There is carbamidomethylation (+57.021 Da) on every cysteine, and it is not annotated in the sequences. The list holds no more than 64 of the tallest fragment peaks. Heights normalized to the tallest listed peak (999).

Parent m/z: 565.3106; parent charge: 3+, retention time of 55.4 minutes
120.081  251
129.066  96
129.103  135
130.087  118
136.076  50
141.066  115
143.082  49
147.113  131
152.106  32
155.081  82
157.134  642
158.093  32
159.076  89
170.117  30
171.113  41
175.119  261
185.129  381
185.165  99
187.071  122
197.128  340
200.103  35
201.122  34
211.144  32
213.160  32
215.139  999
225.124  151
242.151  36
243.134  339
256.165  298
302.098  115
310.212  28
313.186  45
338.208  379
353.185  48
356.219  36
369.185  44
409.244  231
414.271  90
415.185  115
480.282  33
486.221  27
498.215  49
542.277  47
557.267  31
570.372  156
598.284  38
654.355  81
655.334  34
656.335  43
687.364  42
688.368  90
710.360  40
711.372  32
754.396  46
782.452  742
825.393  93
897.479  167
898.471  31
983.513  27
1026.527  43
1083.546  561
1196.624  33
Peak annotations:
147.113  y1+ +K
414.271  y4+ +PGL
570.372  y5+ +R
782.452  y7+ +PD
897.479  y8+ +D
1026.527  y9+ +E
1083.546  y10+ +G
542.277  y10++
1196.624  y11+ +I
243.134  b2+ +EL
356.219  b3+ +L
129.103  y1-H2O+
130.087  y1-NH3+
225.124  b2-H2O+
338.208  b3-H2O+
409.244  b4-H2O+
480.282  b5-H2O+
215.139  a2+
143.082  int. AA
155.081  int. PG
157.134  int. LA-CO
159.076  int. GE-CO
171.113  int. IG
185.129  int. LA
187.071  int. GE
242.151  int. AIG
256.165  int. LAA
302.098  int. GED
313.186  int. AAIG
415.185  int. IGED
Candidates, best first:
  ELLAAIGEDPDRPGLK, probability 0.99
Chemical formula: C74H124N20O25
Probably co-isolated: FHRDVVIDLVCYR, charge 3, m/z 564.63; its peaks: y1+ 175.119, y3+ 498.215, b5+ 655.334, b6+ 754.396, y6+ 825.393

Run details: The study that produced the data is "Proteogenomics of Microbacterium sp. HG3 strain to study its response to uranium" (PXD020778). Species: Microbacterium sp. Experimental condition: strain: HG3. enzyme=trypsin. MS instrument: Q Exactive HF.